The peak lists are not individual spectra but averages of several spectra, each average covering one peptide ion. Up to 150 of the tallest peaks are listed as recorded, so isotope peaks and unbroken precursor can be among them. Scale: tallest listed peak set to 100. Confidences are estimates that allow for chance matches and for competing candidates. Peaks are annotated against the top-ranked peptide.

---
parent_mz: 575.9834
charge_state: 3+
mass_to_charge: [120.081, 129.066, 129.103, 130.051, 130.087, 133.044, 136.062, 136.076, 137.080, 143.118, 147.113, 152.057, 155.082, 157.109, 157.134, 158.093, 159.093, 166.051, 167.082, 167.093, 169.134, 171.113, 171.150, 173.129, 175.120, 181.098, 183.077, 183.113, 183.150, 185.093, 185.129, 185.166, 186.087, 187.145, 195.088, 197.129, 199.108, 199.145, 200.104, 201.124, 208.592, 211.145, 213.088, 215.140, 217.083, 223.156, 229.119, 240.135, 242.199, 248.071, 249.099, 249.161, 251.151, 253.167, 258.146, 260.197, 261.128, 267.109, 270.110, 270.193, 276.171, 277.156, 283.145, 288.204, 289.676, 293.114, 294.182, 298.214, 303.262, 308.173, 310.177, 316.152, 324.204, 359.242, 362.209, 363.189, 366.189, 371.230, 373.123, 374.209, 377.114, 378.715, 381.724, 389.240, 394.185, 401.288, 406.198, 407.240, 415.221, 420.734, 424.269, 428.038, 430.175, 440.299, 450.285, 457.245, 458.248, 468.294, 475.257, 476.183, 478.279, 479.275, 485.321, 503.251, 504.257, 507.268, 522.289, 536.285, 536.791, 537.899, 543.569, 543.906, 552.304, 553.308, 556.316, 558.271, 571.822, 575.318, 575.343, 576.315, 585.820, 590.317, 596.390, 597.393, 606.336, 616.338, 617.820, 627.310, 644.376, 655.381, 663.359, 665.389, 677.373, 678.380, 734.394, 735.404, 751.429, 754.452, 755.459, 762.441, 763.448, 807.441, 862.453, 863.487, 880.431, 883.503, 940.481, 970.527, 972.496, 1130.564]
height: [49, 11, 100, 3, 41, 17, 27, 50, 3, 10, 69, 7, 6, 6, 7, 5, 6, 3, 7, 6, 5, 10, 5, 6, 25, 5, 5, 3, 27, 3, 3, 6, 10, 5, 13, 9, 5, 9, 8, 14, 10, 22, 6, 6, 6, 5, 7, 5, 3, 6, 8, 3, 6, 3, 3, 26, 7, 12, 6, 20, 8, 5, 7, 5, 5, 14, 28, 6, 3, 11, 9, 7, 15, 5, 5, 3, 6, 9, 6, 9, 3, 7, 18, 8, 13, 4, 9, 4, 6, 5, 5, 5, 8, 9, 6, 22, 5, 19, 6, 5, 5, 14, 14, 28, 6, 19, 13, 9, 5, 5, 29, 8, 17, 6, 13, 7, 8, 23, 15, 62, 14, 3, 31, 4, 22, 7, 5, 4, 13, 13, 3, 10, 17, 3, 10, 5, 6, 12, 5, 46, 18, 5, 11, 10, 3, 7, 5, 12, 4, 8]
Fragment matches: 147.113 = y1 +K, 294.182 = y2 +F, 457.245 = y3 +Y, 556.316 = y4 +V, 655.381 = y5 +V, 754.452 = y6 +V, 883.503 = y7 +E, 970.527 = y8 +S, 1130.564 = y9 +C[Carbamidomethyl], 270.193 = b2 +RL, 468.294 = b4 +PT, 596.390 = b5 +K, 378.715 = b6++ +C[Carbamidomethyl], 972.496 = b8 +SE, 536.285 = b9++ +V, 585.820 = b10++ +V, 129.103 = y1-H2O, 130.087 = y1-NH3, 276.171 = y2-H2O, 277.156 = y2-NH3, 253.167 = b2-NH3, 175.120 = b3-H2O++, 450.285 = b4-H2O, 242.199 = a2, 440.299 = a4, 298.214 = int(VVV), 316.152 = int(SEV), 362.209 = int(VVY), 377.114 = int(C[Carbamidomethyl]SE), 415.221 = int(SEVV), 476.183 = int(C[Carbamidomethyl]SEV), 120.081 = imm F, 133.044 = imm C(cam), 136.076 = imm Y, 137.080 = imm Y 13C, 458.248 = y3 13C, 536.791 = b9++ 13C, 597.393 = b5 13C, 755.459 = y6 13C
Peptide matches:
* RLPTKC[Carbamidomethyl]SEVVVYFK	firm, 99%
PTMs: carbamidomethylation on C6
From protein: Glucose-6-phosphate 1-dehydrogenase (zwf, P0AC53)
Residues: 340-353

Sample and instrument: Species of origin: Escherichia coli. Fragmentation | HCD.